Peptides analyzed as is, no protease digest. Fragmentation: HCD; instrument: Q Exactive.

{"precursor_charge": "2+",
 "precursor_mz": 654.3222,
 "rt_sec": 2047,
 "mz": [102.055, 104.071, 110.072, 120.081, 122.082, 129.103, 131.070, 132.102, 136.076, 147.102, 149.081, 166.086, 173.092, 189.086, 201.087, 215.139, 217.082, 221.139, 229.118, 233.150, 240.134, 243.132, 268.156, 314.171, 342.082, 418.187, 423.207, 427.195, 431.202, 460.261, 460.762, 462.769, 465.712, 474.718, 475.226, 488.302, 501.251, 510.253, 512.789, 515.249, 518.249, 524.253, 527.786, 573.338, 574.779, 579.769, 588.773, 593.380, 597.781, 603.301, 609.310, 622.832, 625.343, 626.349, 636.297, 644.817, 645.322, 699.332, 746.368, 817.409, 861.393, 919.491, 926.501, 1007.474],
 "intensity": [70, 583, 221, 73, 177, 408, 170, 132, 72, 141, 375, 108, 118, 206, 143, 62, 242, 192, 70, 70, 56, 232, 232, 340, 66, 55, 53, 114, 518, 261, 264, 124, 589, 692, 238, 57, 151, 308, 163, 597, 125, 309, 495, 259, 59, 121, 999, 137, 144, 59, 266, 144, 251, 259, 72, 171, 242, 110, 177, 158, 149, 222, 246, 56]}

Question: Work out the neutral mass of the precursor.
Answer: 1306.630 Da, the result of (m/z minus 1.00728) times 2.

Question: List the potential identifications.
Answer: REHSVHDSVEL
Match confidence: very high, 99%

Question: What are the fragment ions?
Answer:
ion	m/z
E immonium	102.06
H immonium	110.07
y1	132.10
y2-H2O	243.13
b3	423.21
b7++	431.20
b8-H2O++	465.71
b8++	474.72
b9-H2O++	515.25
b9++	524.25
b10-H2O++	579.77
b10++	588.77
b5	609.31
y6	699.33
b6	746.37
b7	861.39